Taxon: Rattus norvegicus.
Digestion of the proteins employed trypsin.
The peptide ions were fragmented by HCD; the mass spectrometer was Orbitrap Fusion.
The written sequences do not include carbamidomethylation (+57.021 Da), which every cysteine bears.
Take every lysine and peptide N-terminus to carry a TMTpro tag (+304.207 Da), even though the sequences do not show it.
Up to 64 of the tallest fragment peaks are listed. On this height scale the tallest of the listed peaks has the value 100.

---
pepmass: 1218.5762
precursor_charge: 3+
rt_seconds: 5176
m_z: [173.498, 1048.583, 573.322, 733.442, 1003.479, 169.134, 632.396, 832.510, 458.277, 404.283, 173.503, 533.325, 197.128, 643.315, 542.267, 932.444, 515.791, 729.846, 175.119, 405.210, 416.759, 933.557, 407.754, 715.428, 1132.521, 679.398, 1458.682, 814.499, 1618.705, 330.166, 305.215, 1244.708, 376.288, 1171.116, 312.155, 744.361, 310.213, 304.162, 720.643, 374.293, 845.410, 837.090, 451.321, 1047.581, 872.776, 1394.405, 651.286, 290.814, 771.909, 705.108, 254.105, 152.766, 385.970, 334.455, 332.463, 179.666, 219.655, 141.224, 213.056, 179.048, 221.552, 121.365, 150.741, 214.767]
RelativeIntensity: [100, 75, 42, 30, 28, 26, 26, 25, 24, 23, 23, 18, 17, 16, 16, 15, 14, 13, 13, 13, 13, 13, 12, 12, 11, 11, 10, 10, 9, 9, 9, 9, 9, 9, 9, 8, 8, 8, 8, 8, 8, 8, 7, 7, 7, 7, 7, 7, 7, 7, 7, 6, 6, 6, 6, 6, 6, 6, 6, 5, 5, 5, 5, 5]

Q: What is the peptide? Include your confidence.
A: VEVTVTDPVLESMSEDCPTQEASTTTHTER [99%]

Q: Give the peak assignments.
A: b7+ = 1048.583, b4+ = 733.442, y9+ = 1003.479, internal-PV-CO = 169.134, b3+ = 632.396, b5+ = 832.510, b1+ = 404.283, b2+ = 533.325, internal-PV = 197.128, y5+ = 643.315, y4+ = 542.267, y8+ = 932.444, y13++ = 729.846, y1+ = 175.119, y3+ = 405.210, b6+ = 933.557, b4-H2O+ = 715.428, y10+ = 1132.521, y13+ = 1458.682, b5-H2O+ = 814.499, y14+ = 1618.705, internal-EVT = 330.166, intact tag = 305.215, b9+ = 1244.708, a1+ = 376.288, internal-DPV = 312.155, y6+ = 744.361, internal-PVL = 310.213, y2+ = 304.162, y7+ = 845.410

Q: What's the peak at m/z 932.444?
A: You are looking at y8+ at m/z 932.444, which corresponds to the last 8 residues (STTTHTER), charge 1+.

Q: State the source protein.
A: Ankyrin 2 (Ank2, F1M5N3), residues 2833 to 2862; the same sequence is also encoded elsewhere (other genes: 1).

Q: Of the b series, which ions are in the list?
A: b1, b2, b3, b4, b5, b6, b7 and b9.

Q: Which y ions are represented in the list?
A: y1, y2, y3, y4, y5, y6, y7, y8, y9, y10, y13 and y14.